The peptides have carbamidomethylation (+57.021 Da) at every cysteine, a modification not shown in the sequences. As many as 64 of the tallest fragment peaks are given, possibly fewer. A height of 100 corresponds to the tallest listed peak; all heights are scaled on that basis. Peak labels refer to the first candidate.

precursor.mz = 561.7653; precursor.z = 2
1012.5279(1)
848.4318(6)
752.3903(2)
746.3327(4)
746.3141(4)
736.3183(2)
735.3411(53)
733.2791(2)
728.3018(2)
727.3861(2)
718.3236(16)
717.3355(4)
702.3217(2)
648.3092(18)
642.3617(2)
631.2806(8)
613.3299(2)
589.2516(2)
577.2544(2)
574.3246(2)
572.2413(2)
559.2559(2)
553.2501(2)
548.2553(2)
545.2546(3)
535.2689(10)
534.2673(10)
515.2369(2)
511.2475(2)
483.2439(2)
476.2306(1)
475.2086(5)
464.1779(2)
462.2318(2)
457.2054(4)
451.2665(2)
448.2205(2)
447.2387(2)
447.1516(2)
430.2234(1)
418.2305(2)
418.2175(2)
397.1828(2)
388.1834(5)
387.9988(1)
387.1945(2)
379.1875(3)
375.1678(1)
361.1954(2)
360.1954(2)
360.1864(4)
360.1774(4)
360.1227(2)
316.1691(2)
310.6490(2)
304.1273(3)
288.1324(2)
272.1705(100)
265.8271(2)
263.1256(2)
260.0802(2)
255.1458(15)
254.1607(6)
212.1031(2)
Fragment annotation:
* 272.17 = y2 +PR
* 387.19 = y3 +D
* 534.27 = y4 +F
* 648.31 = y5 +N
* 735.34 = y6 +S
* 848.43 = y7 +L
* 388.18 = b3 +(-18.01)-EYL
* 589.25 = b5 +SN
* 736.32 = b6 +F
* 254.16 = y2-H2O
* 255.15 = y2-NH3
* 631.28 = y5-NH3
* 717.34 = y6-H2O
* 457.21 = b4-H2O
* 572.24 = b5-NH3
* 718.32 = b6-H2O
* 360.20 = a3
* 553.25 = prec-NH3++
* 462.23 = internal-LSNF
* 464.18 = internal-SNFD
Likeliest peptide: (-18.01)-EYLSNFDPR - likely, 75%

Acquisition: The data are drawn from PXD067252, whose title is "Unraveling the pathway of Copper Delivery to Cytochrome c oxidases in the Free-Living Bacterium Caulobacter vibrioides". The sample was obtained from Caulobacter vibrioides NA1000. Sample conditions: strain: NA1000; material: whole cells. Protease for the digest: trypsin. MS/MS acquired on timsTOF Pro.